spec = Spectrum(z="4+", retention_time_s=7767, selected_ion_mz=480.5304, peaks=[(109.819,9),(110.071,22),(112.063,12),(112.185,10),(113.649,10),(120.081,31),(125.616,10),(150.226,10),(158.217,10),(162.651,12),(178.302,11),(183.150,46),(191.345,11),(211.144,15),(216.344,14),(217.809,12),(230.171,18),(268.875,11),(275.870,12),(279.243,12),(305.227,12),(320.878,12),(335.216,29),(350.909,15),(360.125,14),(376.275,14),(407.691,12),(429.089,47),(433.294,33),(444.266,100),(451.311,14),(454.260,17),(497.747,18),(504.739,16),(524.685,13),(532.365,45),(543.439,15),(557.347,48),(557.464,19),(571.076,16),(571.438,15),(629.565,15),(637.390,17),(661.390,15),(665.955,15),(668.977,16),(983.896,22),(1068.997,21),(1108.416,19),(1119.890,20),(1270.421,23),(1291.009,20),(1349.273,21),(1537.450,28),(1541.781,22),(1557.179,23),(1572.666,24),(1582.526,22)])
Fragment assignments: {"444.266": "b2", "557.347": "b3", "532.365": "y3", "433.294": "y2", "120.081": "imm. F", "335.216": "y4++", "110.071": "imm. H", "230.171": "whole tag", "376.275": "y1"}
Likeliest peptide: (+229.16)-VDLLSFTGSTHVGK(+229.16) - 90%
Molecular formula: C81[13C]8H145N19[15N]2O25 | Intensity explained: 29% | Protein's organism: Cyprinodon variegatus | Stretches of unproven order: V1-D2, L4-T10

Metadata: The sample material stems from Cyprinodon variegatus. Sample details: run type: fraction series; material: liver; sex: male; TMT mix: 5 ethinyl estradiol 100 ng/L pools and 5 solvent control (DMSO) pools; time: 7 days exposure. Digested with trypsin. MS instrument: LTQ Orbitrap Elite.